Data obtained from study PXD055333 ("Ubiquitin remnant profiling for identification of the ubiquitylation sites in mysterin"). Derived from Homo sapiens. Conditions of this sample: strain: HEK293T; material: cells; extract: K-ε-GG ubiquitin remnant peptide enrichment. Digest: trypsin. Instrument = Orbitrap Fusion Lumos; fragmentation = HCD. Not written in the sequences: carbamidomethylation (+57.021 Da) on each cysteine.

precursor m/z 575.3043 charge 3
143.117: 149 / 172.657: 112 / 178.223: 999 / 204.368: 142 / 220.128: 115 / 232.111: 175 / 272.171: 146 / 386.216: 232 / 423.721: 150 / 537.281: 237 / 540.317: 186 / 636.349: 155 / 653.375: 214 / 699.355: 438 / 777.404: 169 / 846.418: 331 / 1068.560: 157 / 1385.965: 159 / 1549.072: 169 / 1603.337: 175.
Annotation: 272.171 y2 +PR, 386.216 y3 +N, 699.355 y6 +GQQ, 846.418 y7 +F, 423.721 y7(2+), 777.404 y12(2+), 537.281 b5, 636.349 b6 +V, 143.117 a2
Rank 1: AVTHQVK(gg)FGQQNPR 99%
Modified residues: a diglycine remnant of ubiquitin on K7
Chemical formula: C74H118N26O22
Error: -0.2 ppm
Neutral mass: 1722.891 Da
Order not shown by the fragments: A1-V2, T3-Q5, G9-Q11, P13-R14